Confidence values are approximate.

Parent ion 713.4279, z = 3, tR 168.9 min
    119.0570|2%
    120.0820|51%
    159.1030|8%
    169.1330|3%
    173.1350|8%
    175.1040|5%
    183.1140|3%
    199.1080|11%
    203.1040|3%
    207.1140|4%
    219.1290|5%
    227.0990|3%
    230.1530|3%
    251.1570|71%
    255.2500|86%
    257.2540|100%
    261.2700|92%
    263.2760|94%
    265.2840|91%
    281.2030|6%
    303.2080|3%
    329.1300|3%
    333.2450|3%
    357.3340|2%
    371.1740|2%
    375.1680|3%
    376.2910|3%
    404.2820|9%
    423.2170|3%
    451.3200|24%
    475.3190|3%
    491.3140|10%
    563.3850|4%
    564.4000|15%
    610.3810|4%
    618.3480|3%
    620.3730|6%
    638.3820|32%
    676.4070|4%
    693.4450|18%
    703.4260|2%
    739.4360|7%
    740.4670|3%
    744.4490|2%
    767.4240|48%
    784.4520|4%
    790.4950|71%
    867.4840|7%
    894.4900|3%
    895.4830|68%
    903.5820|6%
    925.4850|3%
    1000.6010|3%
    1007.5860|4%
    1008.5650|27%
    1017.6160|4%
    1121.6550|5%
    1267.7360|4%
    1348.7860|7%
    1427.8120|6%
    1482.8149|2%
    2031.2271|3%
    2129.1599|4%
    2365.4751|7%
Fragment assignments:
120.0820	imm. F
376.2910	a1
404.2820	b1
451.3200	y1
491.3140	b2
564.4000	y2
610.3810	a3
620.3730	b3-H2O
638.3820	b3
693.4450	y3
767.4240	b4
790.4950	y4
867.4840	a5
895.4830	b5
903.5820	y5
1000.6010	y6-NH3
1008.5650	b6
1017.6160	y6
1121.6550	b7
1348.7860	b9
1427.8120	b10-H2O
Shortlist:
1. (+304.21)-VSFEQILNLPELK(+304.21)	firm, 99%
Modified residues: a TMTpro tag on the N-terminus and a TMTpro tag on K13
Monoisotopic mass: 2137.2644 Da
Explained intensity: 38%
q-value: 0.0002
Measured neutral mass: 2137.262 Da
Residues the ladder does not order: none

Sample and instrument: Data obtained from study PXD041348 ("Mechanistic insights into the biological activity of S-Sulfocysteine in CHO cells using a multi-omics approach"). Species: Cricetulus griseus. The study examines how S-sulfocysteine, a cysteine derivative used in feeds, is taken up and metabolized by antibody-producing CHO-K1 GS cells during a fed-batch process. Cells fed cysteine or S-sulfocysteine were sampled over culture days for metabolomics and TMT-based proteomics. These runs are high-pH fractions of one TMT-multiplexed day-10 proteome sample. Recorded for this sample: run type: fraction series; strain: CHO-K1 GS; material: cells; extract: tryptic peptides, high pH reversed-phase fraction; fraction: fraction 4. Proteins were digested with trypsin. Which instrument? timsTOF Pro.